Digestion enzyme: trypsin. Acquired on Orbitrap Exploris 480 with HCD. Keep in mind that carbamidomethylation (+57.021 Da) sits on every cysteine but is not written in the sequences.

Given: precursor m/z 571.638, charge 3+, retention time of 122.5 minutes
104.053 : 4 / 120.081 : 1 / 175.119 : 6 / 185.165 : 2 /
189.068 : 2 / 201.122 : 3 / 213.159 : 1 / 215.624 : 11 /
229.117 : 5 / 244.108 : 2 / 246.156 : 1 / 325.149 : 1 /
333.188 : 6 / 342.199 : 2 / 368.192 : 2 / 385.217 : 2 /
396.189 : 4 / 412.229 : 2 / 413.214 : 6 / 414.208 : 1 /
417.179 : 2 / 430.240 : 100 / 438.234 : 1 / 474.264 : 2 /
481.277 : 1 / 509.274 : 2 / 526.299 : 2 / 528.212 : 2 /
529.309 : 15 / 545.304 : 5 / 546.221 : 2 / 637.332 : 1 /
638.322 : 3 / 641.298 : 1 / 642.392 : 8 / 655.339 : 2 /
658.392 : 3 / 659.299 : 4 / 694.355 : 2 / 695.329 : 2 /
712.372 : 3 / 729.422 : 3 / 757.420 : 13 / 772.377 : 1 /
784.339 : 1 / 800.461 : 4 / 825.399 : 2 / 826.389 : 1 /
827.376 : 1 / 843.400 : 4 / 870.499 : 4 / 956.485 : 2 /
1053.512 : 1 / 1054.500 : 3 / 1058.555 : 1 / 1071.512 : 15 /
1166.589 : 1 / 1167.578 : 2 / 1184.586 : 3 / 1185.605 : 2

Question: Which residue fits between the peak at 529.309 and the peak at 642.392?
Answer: Measured gap 113.083 versus residue mass 113.084: a match to leucine or isoleucine (L/I).

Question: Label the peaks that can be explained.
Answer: 175.119 y1+, 246.156 y2+, 333.188 y3+, 430.240 y4+, 215.624 y4++, 529.309 y5+, 642.392 y6+, 757.420 y7+, 870.499 y8+, 1058.555 y10+, 413.214 b5+, 526.299 b6+, 655.339 b7+, 843.400 b9+, 956.485 b10+, 1071.512 b11+, 1184.586 b12+, 412.229 y4-H2O+, 396.189 b5-NH3+, 509.274 b6-NH3+, 637.332 b7-H2O+, 694.355 b8-H2O+, 695.329 b8-NH3+, 825.399 b9-H2O+, 1166.589 b12-H2O+, 1167.578 b12-NH3+, 385.217 a5+, 185.165 int(LV-CO), 189.068 int(GM), 201.122 int(LD-CO), 213.159 int(LV), 229.117 int(LD), 342.199 int(LDL), 417.179 int(GMLD), 104.053 immonium M

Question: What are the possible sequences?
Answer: AGNGLLEGMLDLVPSAR, 0.99

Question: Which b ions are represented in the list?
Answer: b5, b6, b7, b9, b10, b11 and b12.